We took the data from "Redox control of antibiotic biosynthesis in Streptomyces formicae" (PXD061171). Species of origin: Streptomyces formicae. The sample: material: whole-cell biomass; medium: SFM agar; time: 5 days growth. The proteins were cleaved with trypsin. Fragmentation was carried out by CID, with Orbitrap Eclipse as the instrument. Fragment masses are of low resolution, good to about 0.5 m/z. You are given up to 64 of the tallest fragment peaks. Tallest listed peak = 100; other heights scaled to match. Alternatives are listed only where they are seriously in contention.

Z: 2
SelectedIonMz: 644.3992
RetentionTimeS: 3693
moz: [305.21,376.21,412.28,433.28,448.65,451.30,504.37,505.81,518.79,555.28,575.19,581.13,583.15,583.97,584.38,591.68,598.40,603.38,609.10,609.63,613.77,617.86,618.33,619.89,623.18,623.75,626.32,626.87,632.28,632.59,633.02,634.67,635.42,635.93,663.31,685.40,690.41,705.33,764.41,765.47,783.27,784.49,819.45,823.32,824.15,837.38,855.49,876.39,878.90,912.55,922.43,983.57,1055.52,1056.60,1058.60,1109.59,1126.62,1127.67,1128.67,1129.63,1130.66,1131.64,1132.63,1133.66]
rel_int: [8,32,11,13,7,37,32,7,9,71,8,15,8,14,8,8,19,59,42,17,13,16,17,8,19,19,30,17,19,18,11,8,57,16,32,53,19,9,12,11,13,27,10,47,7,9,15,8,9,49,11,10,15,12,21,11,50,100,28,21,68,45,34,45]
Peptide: [TMTpro]-AGAVSFK[TMTpro]
Estimated confidence: 0.99
Modified residues: a TMTpro tag on the N-terminus and a TMTpro tag on K7
Monoisotopic mass: 1286.7844 Da
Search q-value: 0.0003
Organism: Streptomyces formicae
Precursor neutral mass: 1286.784 Da
Peaks accounted for:
603.38,b4
635.42,precursor-18^2+
685.40,y3
912.55,y6
451.30,y1
504.37,b3
376.21,b1
784.49,y4
690.41,b5
598.40,y2
855.49,y5
433.28,b2
819.45,b6-18
837.38,b6